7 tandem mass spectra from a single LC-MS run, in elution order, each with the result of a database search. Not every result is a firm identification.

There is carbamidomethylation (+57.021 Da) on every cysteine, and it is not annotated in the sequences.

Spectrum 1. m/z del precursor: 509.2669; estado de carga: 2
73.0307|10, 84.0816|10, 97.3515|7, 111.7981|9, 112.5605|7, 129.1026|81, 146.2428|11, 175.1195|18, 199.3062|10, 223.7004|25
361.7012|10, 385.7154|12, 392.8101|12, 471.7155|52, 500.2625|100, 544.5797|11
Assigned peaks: none
Peptide call: unassigned
Precursor neutral mass: 1016.519 Da

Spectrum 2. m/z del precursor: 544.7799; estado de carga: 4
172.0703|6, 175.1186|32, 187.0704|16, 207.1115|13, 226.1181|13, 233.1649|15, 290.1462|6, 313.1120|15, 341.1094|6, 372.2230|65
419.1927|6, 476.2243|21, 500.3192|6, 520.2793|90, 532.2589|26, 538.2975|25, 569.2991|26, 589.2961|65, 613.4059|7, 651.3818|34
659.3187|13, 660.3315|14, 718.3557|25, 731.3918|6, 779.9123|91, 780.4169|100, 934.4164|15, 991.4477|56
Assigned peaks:
372.2230: y3 +PQK
500.3192: y4 +K
613.4059: y5 +I
731.3918: y13^2+
779.9123: y14^2+ +P
520.2793: y14^3+
569.2991: y15^3+ +F
172.0703: b2 +GN
341.1094: b4-17
780.4169: y14^2+ M+1
Peptide call: GNGELFPYDKGDGNVIKPQK (fairly confident)
Molecular formula: C97H150N26O31 | Precursor mass error: -2.5 ppm | Explained intensity: 49% | Protein match: Acetolactate synthase (ilvI, Q88DY8) | Precursor neutral mass: 2175.090 Da | Stretches of unproven order: G1-N2, G3-L5, Y8-V15, P18-K20

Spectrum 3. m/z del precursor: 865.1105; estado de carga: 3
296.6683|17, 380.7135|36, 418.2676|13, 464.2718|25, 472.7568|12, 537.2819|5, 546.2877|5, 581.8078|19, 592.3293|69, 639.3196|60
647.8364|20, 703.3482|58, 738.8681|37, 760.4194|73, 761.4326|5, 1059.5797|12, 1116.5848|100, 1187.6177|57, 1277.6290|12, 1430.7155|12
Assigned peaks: none
Peptide call: not identified
Precursor neutral mass: 2592.310 Da

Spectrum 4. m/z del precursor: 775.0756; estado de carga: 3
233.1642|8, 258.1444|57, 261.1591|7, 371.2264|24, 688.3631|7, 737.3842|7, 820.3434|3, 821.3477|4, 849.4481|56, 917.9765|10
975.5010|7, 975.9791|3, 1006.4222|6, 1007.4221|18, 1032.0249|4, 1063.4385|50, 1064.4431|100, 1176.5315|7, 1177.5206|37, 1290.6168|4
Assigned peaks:
849.4481: y15^2+
917.9765: y16^2+ +H
1032.0249: y18^2+ +LD
737.3842: y19^3+ +F
261.1591: b2 +LF
233.1642: a2
Peptide call: LFLDHPQQILDRDTIGNATR (tentative)
Precursor neutral mass: 2322.205 Da
Looks chimeric with: SAVLLGWENDDTAR, 2+, precursor 773.88. Ions: b3 258.1444, b4 371.2264, y7 820.3434, y8 1006.4222, y9 1063.4385, y10 1176.5315

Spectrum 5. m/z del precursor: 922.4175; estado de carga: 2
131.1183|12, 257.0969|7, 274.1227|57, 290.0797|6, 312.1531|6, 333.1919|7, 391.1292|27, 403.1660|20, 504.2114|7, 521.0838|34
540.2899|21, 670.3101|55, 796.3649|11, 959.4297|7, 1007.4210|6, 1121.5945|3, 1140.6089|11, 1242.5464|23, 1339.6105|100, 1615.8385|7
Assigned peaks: none
Peptide call: unassigned
Precursor neutral mass: 1842.820 Da

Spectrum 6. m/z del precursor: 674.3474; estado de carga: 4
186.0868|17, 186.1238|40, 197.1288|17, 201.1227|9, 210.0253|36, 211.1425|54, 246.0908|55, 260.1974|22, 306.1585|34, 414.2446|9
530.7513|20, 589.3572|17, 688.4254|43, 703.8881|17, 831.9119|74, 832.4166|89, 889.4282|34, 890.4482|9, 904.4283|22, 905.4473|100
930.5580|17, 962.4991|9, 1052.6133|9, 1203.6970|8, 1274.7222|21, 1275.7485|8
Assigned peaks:
260.1974: y2 +IK
589.3572: y5 +ELS
688.4254: y6 +V
930.5580: y8 +EI
1274.7222: y12
246.0908: b2 +MN
Peptide call: MNAEVGGHLM(+15.99)AGHVATTAEIVELSIK (fairly confident)
Molecular formula: C115H192N32O38S2 | Precursor mass error: +3.3 ppm | Explained intensity: 22% | Precursor neutral mass: 2693.360 Da | Stretches of unproven order: M1-N2, A3-V14, A15-A18, E19-I20, E22-S24, I25-K26

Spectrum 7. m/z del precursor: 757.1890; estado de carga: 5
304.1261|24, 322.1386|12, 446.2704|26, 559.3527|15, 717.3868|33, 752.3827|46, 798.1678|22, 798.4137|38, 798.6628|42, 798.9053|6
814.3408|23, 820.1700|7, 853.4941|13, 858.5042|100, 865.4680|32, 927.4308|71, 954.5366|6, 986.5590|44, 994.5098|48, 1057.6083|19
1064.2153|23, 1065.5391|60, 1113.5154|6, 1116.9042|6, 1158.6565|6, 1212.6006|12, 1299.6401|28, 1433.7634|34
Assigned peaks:
853.4941: y7
954.5366: y8 +T
1433.7634: y13
717.3868: y13^2+
322.1386: b3 +AYS
1212.6006: b32^3+
304.1261: b3-18
Peptide call: AYSIASPNWEEHLEFFSIKVPDGPLTSQLQHLK (tentative)
Precursor neutral mass: 3780.909 Da

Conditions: Organism(s): Pseudomonas putida KT2440. Recorded for this sample: strain: PaW85 (KT2440 isogenic); material: whole cells; genotype: wild type; medium: M9 glucose + casamino acids; time: mid-log phase. Digestion enzyme: trypsin. Instrument | LTQ Orbitrap XL.